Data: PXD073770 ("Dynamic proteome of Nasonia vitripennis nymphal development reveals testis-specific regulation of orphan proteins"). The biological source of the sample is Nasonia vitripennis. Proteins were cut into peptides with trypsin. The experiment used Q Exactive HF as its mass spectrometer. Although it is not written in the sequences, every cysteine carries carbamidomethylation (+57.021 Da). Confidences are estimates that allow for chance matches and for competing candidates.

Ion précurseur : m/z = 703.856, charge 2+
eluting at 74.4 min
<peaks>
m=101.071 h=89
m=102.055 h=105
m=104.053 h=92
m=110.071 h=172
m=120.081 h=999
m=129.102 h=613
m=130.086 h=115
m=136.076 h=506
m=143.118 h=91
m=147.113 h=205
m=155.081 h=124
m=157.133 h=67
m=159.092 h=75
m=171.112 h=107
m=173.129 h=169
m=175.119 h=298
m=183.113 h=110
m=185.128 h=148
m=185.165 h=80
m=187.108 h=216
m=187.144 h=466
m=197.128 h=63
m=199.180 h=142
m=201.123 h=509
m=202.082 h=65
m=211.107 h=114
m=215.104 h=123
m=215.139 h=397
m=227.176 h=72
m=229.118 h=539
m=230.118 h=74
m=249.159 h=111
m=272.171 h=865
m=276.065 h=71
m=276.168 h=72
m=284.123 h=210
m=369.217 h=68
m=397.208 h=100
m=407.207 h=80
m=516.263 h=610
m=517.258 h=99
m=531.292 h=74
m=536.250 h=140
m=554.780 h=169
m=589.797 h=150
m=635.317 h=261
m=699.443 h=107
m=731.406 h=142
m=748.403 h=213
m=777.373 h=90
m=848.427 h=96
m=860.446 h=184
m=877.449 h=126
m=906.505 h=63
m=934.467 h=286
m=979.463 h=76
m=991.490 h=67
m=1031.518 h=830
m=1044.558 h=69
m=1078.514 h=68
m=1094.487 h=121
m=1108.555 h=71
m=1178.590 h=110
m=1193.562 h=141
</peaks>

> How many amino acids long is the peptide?
Its length is 12 residues.

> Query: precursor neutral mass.
Taking the proton mass 1.00728 off the m/z and then multiplying by 2 gives 1405.697 Da.

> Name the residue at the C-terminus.
Residue: arginine (R).

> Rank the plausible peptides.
{"EVFPGEIVEMTR": "99%"}

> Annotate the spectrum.
y1 175.12
y2 276.17
y3 407.21
y4 536.25
y5 635.32
y6 748.40
y7 877.45
y8 934.47
y9 1031.52
y9++ 516.26
y10 1178.59
y10++ 589.80
b2 229.12
b2-H2O 211.11
a1 102.06
a2 201.12
int PG 155.08
int PGE 284.12
int PGEI 397.21
imm(M) 104.05
imm(F) 120.08